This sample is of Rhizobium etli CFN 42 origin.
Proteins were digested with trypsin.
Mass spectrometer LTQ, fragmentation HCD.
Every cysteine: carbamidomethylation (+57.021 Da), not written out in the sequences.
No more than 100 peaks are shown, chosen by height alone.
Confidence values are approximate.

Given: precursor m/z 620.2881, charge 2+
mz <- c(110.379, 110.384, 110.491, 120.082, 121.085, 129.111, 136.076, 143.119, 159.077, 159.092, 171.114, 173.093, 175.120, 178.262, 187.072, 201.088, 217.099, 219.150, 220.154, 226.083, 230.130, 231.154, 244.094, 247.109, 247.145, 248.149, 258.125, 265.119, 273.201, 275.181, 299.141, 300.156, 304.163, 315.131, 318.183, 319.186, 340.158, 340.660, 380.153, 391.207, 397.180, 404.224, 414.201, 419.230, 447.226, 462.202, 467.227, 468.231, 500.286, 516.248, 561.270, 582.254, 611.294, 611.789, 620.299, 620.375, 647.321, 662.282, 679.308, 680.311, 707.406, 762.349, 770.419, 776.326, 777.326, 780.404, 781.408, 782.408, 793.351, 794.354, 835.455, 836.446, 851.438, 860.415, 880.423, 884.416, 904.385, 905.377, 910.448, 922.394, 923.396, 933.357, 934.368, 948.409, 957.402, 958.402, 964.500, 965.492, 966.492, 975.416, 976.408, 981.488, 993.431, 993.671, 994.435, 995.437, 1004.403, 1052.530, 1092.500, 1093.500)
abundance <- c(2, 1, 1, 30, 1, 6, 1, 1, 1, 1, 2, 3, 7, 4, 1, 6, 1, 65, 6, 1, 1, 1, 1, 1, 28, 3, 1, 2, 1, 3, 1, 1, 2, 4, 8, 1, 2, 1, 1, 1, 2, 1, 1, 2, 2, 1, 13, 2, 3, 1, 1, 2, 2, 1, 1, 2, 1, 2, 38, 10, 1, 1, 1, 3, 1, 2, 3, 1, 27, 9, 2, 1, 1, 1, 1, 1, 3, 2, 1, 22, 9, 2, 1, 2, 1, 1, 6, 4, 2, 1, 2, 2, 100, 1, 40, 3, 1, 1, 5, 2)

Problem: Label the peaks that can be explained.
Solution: y1 +R = 175.120, y2 +E = 304.163, y3 +Y = 467.227, y4 +D = 582.254, y5 +P = 679.308, y5²⁺ = 340.158, y6 +N = 793.351, y6²⁺ = 397.180, y7 +E = 922.394, y8 +A = 993.431, y9 +V = 1092.500, b2 +FV = 247.145, b3 +A = 318.183, b4 +E = 447.226, b5 +N = 561.270, y5-NH3 = 662.282, y6-NH3 = 776.326, y7-H2O = 904.385, y8-H2O = 975.416, y8-NH3 = 976.408, a2 = 219.150, a4 = 419.230, int VA-CO = 143.119, int VA = 171.114, int AE-CO = 173.093, int AE = 201.088, int EN-H2O = 226.083, int EN = 244.094, int VAE = 300.156, int AEN = 315.131, int VAEN = 414.201, imm. F = 120.082, imm. Y = 136.076, imm. F isotope = 121.085, a2 isotope = 220.154, b2 isotope = 248.149, b3 isotope = 319.186, y5²⁺ isotope = 340.660, y3 isotope = 468.231, y5 isotope = 680.311, y6-NH3 isotope = 777.326, y6 isotope = 794.354, y7 isotope = 923.396, y8 isotope = 994.435, y8 2nd isotope = 995.437, y9 isotope = 1093.500

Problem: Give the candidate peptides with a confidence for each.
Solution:
  FVAENPDYER, probability 99%

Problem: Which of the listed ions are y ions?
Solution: y1, y2, y3, y4, y5, y6, y7, y8 and y9.